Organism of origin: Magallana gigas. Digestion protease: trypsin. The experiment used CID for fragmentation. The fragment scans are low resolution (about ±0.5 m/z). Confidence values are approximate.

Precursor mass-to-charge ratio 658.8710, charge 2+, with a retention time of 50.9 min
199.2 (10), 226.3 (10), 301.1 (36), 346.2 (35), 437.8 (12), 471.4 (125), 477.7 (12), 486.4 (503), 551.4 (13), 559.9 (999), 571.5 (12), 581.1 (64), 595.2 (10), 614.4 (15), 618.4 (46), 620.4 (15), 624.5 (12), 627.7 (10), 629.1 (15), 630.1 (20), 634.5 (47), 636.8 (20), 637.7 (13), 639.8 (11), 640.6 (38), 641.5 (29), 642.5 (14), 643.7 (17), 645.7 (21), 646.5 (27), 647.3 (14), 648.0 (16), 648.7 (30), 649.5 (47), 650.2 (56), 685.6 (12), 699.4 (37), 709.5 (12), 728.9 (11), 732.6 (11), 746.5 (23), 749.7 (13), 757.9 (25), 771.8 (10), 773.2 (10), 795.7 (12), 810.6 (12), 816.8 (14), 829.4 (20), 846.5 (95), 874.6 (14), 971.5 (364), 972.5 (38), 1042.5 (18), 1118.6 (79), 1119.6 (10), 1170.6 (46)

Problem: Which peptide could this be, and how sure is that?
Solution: VVFPQQFPVQK
Estimated confidence: firm
Also possible: none

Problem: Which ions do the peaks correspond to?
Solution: 471.4 [y(4)] | 618.4 [y(5)] | 746.5 [y(6)] | 971.5 [y(8)] | 486.4 [y(8) 2+] | 1118.6 [y(9)] | 559.9 [y(9) 2+] | 346.2 [b(3)] | 699.4 [b(6)] | 846.5 [b(7)] | 1170.6 [b(10)] | 829.4 [b(7)-NH3] | 972.5 [y(8) iso1] | 1119.6 [y(9) iso1]